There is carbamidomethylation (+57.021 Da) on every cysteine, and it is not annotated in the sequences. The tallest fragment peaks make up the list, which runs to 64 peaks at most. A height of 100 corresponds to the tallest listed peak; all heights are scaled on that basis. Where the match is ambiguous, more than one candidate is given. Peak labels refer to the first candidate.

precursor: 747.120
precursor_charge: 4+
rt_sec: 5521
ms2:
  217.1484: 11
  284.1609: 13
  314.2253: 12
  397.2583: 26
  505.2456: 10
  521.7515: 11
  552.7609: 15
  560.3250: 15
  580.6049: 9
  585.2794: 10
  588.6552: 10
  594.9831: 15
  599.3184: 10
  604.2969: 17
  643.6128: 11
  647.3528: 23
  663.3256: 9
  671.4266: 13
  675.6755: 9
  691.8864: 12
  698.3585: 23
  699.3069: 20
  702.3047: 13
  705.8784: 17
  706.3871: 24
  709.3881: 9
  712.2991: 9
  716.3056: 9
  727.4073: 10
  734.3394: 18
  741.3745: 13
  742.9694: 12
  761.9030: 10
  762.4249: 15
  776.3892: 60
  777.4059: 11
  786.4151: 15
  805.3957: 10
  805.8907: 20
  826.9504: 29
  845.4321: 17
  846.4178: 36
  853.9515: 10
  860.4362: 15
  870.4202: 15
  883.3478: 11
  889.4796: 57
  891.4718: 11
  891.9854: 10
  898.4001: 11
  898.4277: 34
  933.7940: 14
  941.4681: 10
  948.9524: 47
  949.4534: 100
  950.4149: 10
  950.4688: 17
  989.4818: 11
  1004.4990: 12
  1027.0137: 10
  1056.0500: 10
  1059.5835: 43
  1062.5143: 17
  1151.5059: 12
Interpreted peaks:
604.2969	y5
846.4178	y7 +LE
1004.4990	y9 +SA
599.3184	b5
727.4073	b6 +K
705.8784	b12^2
762.4249	b13^2 +L
826.9504	b14^2 +E
891.4718	b15^2 +E
716.3056	y6-NH3
709.3881	b6-H2O
First choice: RAELEKEEIQLALEEAESALEQEEAK
Match probability: 0.90
Chemical formula: C126H209N33O50
Monoisotopic mass: 2984.4826 Da
Share of listed intensity explained: 15%
Stretches of unproven order: R1-E5, E7-A12, A16-E17, S18-A19, L20-E21, Q22-K26

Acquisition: Derived from Adineta vaga. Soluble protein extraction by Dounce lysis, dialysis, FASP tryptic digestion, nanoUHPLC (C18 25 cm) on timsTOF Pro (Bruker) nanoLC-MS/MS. Recorded for this sample: material: whole animal soluble protein extract. The peptides come from proteins digested with trypsin. Spectra from timsTOF Pro.